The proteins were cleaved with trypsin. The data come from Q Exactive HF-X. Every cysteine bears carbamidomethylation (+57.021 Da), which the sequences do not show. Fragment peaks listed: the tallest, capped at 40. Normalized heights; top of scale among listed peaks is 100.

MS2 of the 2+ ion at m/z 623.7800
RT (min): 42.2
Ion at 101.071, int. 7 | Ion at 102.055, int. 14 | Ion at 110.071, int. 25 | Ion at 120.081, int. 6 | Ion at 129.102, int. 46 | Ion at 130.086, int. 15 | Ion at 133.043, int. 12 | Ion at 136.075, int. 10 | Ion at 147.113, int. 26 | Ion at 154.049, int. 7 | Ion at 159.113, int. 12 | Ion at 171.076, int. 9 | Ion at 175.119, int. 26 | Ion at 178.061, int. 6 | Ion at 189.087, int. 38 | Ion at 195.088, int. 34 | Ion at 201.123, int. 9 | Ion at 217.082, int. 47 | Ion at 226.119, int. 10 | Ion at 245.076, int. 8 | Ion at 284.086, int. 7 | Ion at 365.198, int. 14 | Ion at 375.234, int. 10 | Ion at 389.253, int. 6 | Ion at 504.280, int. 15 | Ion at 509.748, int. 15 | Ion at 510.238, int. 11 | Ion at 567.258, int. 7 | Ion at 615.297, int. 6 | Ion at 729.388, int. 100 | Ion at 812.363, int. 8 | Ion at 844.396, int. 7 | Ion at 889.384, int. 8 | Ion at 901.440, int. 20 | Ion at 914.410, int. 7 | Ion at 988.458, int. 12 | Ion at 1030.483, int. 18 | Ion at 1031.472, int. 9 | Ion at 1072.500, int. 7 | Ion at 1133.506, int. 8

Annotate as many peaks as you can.
101.071 imm Q; 102.055 imm E; 175.119 y1; 189.087 a2; 201.123 SL internal; 217.082 b2; 226.119 PQ internal; 365.198 y6(2+); 375.234 y3; 504.280 y4; 729.388 y6; 901.440 y8; 1030.483 y9

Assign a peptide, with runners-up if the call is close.
SEEGDPQESLR - 99%